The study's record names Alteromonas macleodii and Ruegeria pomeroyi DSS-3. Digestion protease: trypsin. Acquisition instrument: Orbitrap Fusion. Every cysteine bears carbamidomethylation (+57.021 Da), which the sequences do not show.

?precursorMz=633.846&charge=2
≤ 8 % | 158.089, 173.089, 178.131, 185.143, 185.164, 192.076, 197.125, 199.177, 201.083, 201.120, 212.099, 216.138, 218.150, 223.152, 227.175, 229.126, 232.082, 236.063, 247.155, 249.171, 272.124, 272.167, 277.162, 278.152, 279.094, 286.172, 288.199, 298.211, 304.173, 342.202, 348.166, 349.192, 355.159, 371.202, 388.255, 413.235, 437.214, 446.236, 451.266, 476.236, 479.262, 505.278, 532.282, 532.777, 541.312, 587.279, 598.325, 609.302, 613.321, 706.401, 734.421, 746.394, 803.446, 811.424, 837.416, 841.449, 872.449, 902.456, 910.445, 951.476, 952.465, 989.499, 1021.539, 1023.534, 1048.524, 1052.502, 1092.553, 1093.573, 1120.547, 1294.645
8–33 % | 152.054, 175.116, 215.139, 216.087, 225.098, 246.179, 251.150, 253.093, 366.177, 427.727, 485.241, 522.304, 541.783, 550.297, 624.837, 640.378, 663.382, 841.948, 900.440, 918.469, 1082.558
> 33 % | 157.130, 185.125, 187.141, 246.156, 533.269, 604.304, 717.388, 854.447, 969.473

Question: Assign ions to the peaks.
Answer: y2 at 246.156; y4 at 446.236; y5 at 533.269; y6 at 604.304; y7 at 717.388; y8 at 854.447; y8^2+ at 427.727; y9 at 969.473; y9^2+ at 485.241; y10 at 1082.558; y10^2+ at 541.783; y11^2+ at 598.325; b3 at 298.211; b4 at 413.235; b5 at 550.297; b6 at 663.382; b7 at 734.421; b10 at 1021.539; y6-NH3 at 587.279; y8-NH3 at 837.416; y9-H2O^2+ at 476.236; y10-H2O^2+ at 532.777; b5-H2O at 532.282; b8-H2O at 803.446; a5 at 522.304; precursor-H2O^2+ at 624.837; int. DH-CO at 225.098; int. LL at 227.175; int. HL at 251.150; int. DH at 253.093; int. AEA at 272.124; int. LLD at 342.202; int. LDH at 366.177; int. DHLA at 437.214; int. LLDH at 479.262

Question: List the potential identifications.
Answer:
1. ALLDHLASAEAR	secure, 99%